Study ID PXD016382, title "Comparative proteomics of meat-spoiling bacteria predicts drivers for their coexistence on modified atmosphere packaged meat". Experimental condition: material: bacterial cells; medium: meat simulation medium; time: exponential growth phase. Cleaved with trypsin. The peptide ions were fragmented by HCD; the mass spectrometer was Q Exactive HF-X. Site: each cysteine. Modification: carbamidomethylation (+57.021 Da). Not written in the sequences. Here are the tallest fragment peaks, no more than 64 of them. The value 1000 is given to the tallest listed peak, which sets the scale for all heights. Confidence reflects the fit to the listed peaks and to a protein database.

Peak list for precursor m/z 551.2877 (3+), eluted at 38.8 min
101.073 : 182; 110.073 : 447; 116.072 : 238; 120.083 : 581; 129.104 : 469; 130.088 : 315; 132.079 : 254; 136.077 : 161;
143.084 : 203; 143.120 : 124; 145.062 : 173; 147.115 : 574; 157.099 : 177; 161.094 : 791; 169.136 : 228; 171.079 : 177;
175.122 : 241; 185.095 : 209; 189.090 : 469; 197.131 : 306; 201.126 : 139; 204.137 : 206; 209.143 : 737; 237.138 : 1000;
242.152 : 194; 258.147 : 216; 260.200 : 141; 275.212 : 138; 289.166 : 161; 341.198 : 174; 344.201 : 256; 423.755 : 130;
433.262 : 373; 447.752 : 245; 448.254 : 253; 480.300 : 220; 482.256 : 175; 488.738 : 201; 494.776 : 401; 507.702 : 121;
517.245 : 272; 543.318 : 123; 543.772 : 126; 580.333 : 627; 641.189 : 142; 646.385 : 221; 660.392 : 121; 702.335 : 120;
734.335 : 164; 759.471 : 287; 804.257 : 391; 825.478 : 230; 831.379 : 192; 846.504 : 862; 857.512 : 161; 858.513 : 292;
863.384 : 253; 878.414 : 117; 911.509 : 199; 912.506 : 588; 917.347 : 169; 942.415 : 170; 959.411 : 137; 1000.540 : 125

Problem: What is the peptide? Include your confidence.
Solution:
  HVPVFIQEDM(+15.99)VGHK [firm, 99%]

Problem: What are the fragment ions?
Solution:
  237.138 b2
  209.143 a2
  580.333 b5
  120.083 immonium F
  147.115 y1
  129.104 y1-H2O
  110.073 immonium H
  433.262 b4
  130.088 y1-NH3
  344.201 internal PVF
  831.379 y7
  101.073 immonium Q
  341.198 y3
  942.415 y8-NH3
  702.335 y6